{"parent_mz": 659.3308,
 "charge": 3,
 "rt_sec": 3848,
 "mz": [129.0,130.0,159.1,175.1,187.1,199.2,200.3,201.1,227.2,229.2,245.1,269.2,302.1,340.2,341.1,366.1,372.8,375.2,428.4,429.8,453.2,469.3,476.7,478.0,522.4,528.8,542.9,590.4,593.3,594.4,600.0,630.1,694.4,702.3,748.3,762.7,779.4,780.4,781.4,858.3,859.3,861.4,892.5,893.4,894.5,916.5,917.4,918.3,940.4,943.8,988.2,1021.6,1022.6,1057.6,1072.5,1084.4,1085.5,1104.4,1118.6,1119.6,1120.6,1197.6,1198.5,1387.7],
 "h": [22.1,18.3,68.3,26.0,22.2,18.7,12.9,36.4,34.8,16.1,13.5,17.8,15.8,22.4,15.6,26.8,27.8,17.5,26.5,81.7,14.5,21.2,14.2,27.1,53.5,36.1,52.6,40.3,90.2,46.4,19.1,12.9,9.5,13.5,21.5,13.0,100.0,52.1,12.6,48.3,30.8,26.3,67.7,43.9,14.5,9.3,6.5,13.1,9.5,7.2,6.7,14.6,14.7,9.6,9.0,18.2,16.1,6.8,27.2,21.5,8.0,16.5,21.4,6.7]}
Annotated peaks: 175.1 = y1 | 375.2 = y3 | 522.4 = y4 | 593.3 = y5 | 779.4 = y6 | 892.5 = y7 | 1021.6 = y8 | 1118.6 = y9 | 762.7 = y13^2 | 229.2 = b2 | 366.1 = b3 | 453.2 = b4 | 227.2 = b4^2 | 372.8 = b7^2 | 858.3 = b8 | 429.8 = b8^2 | 478.0 = b9^2 | 1084.4 = b10 | 542.9 = b10^2 | 1197.6 = b11 | 245.1 = y2-17 | 469.3 = b9-18^2 | 201.1 = a2 | 590.4 = b5 or b11-18^2 | 159.1 = W immonium | 594.4 = y5 13C | 780.4 = y6 13C | 859.3 = b8 13C | 893.4 = y7 13C | 1119.6 = y9 13C
Suggested sequence: DIHSHPGNPELWAFLSR [almost certain]
Molecular formula: C90H130N26O25
Error: +0.3 ppm
Share of listed intensity explained: 69%
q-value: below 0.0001
Order not shown by the fragments: D1-I2, H5-G7, L15-S16

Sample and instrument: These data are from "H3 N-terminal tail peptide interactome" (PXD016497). Origin (species): Xenopus laevis. The study asks why the histone variant H3.3, and in particular its serine 31, is required for Xenopus gastrulation. Biotinylated H3.3 N-terminal tail peptides (wild type, S31A, phospho-mimic S31D) were used as baits in pull-downs from interphase or mitotic Xenopus egg extracts to identify proteins attracted or repelled by the S31 change. Digested with trypsin. Measured on Orbitrap Fusion (HCD). Fragments were measured at unit resolution, so match them within 0.5 m/z.